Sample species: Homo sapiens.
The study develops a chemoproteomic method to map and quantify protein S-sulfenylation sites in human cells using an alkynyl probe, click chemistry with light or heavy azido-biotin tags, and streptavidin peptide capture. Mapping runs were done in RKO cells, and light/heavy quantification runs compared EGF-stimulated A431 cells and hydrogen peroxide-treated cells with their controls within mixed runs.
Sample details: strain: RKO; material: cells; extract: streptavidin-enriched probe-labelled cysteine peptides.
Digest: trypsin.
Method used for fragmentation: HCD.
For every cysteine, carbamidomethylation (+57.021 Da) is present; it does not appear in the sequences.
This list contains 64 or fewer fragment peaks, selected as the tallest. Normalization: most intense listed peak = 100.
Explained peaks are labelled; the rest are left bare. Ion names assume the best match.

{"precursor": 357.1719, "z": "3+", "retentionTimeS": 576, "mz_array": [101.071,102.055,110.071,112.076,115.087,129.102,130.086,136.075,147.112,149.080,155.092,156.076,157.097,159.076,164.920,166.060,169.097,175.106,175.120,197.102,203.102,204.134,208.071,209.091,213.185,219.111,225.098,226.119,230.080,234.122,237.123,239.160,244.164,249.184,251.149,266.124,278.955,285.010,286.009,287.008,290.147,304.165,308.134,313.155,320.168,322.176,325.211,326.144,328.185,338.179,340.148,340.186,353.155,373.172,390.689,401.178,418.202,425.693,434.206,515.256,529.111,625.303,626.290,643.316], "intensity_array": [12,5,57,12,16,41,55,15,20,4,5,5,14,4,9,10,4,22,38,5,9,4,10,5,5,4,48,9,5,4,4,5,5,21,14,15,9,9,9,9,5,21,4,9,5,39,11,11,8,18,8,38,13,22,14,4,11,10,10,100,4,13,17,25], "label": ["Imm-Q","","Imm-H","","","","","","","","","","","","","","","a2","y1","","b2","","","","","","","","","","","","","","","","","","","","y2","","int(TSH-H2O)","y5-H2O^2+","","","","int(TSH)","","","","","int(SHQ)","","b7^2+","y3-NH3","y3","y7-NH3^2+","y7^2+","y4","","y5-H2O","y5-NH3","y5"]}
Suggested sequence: TTSHQPQDR
Match probability: 0.99
Modifications: none; Formula: C42H68N16O17; Calculated monoisotopic mass: 1068.4948 Da; Precursor mass error: -0.9 ppm; Backbone bonds with an ion: 6 of 8; From protein: Equilibrative nucleoside transporter 1 (SLC29A1, Q99808); Taxon: Homo sapiens